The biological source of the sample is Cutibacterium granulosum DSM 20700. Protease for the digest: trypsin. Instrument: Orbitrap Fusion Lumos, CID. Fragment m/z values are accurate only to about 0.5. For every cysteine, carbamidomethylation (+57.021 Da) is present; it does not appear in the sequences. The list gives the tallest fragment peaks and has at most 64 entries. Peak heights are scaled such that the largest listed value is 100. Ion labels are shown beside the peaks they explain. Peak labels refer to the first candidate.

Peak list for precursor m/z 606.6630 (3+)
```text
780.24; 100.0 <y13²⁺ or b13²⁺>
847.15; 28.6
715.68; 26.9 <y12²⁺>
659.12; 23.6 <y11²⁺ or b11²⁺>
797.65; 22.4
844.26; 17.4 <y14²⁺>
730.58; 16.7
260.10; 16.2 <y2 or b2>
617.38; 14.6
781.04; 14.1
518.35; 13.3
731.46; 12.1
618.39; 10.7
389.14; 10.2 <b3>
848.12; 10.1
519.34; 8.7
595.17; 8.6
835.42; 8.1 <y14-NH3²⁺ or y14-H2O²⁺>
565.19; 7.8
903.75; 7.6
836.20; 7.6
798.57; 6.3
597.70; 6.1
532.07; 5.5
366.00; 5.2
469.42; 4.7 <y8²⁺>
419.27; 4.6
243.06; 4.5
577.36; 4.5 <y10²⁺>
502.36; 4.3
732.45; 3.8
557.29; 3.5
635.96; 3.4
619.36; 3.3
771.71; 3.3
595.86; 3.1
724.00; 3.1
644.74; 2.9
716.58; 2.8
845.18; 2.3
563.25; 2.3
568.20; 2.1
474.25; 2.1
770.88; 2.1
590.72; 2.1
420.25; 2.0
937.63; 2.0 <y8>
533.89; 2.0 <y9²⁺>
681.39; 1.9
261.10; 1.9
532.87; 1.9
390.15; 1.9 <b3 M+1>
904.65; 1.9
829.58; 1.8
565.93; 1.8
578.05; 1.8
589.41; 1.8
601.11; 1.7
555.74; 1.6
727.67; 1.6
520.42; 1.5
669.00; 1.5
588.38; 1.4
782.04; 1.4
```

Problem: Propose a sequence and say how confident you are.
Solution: MQEIYSEPIKPELIK
Confidence: confident

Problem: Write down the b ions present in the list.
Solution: b3.

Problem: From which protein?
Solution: Inosine 5-monophosphate dehydrogenase (H641_06233, U1F9W0), residues 106 to 120; number of other genes with the same peptide: 1.

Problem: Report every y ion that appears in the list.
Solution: y8, y9, y10, y12 and y14.

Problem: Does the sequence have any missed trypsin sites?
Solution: No, none.